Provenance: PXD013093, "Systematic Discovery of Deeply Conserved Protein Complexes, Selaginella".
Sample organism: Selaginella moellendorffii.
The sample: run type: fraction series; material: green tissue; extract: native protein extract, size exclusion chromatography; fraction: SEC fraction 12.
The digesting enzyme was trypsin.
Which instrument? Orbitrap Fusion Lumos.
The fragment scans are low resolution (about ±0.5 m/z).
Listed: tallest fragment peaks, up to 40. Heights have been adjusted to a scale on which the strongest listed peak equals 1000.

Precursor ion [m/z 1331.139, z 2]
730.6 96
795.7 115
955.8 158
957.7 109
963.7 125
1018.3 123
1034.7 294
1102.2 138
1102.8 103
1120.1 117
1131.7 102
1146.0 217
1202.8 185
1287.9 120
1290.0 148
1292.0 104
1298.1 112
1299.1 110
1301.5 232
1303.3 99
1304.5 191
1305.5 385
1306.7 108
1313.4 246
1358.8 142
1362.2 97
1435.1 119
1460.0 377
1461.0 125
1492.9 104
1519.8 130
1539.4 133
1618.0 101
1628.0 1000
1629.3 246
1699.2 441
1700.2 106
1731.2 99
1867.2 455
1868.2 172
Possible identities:
#1 IEESPAPAPAAPAPASESGNGEAAAEAAK [90%]
Modifications: none
Share of listed intensity explained: 55%
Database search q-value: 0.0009
Protein: CRAL-TRIO domain-containing protein (SELMODRAFT_124840, D8SU07)
Residues: 36-64
Organism: Selaginella moellendorffii
Observed mass: 2660.263 Da
Order not fixed by the main ion series: I1-E3, P5-A6, P7-A8, P9-A10, P14-G19, N20-K29
Assignments:
730.6 96 "y16^2"
795.7 115 "b8"
955.8 158 "?"
957.7 109 "?"
963.7 125 "b10"
1018.3 123 "y23^2"
1034.7 294 "b11"
1102.2 138 "y25^2"
1102.8 103 "?"
1120.1 117 "?"
1131.7 102 "b12"
1146.0 217 "y26^2"
1202.8 185 "b13"
1287.9 120 "?"
1290.0 148 "?"
1292.0 104 "?"
1298.1 112 "?"
1299.1 110 "?"
1301.5 232 "?"
1303.3 99 "?"
1304.5 191 "?"
1305.5 385 "?"
1306.7 108 "?"
1313.4 246 "?"
1358.8 142 "?"
1362.2 97 "?"
1435.1 119 "?"
1460.0 377 "y16"
1461.0 125 "y16+i"
1492.9 104 "?"
1519.8 130 "?"
1539.4 133 "?"
1618.0 101 "?"
1628.0 1000 "y18"
1629.3 246 "?"
1699.2 441 "y19"
1700.2 106 "y19+i"
1731.2 99 "b19"
1867.2 455 "y21"
1868.2 172 "y21+i"